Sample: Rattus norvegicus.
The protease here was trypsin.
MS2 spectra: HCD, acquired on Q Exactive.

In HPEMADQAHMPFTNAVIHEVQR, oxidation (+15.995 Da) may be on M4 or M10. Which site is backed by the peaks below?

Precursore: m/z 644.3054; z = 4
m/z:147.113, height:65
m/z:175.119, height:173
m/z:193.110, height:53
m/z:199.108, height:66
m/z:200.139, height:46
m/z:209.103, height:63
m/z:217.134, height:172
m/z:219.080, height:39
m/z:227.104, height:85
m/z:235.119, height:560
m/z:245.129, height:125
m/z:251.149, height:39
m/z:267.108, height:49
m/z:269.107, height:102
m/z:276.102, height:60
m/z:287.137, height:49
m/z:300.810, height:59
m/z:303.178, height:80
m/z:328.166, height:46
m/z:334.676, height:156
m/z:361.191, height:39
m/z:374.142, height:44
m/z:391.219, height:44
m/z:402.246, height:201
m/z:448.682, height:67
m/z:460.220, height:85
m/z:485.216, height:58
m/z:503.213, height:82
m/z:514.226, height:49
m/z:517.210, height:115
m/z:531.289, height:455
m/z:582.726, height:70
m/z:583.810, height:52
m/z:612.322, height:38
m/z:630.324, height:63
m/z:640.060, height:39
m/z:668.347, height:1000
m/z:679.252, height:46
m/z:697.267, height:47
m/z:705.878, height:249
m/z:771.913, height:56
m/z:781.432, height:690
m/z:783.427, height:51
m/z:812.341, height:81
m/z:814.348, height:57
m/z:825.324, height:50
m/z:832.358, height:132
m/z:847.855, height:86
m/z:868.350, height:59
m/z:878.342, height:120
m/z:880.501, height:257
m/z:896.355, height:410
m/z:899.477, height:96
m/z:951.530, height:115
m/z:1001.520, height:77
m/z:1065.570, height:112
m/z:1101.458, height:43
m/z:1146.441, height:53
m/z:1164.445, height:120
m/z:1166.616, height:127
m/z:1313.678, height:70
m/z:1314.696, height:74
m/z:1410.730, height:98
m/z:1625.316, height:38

The site of modification is M4; the peptide is HPEM(ox)ADQAHMPFTNAVIHEVQR. M4 fits b8++ at 448.682, b9++ at 517.210 and b8 at 896.355; the alternative, M10, fails to.

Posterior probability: 0.99
Interpreted peaks: 175.119 (y1), 303.178 (y2), 402.246 (y3), 531.289 (y4), 668.347 (y5), 334.676 (y5++), 781.432 (y6), 391.219 (y6++), 880.501 (y7), 951.530 (y8), 1065.570 (y9), 1166.616 (y10), 583.810 (y10++), 1313.678 (y11), 1410.730 (y12), 705.878 (y12++), 235.119 (b2), 697.267 (b6), 825.324 (b7), 896.355 (b8), 448.682 (b8++), 517.210 (b9++), 1164.445 (b10), 582.726 (b10++), 812.341 (b14++), 847.855 (b15++), 193.110 (y3-NH3++), 679.252 (b6-H2O), 832.358 (b8-CH4SO), 878.342 (b8-H2O), 1146.441 (b10-H2O), 199.108 (int PE-CO), 209.103 (int AH), 217.134 (int PF-CO), 219.080 (int M(ox)A), 227.104 (int PE), 245.129 (int PF), 251.149 (int IH), 267.108 (int HE), 269.107 (int HM), 287.137 (int TNA), 460.220 (int PFTN), 630.324 (int PFTNAV)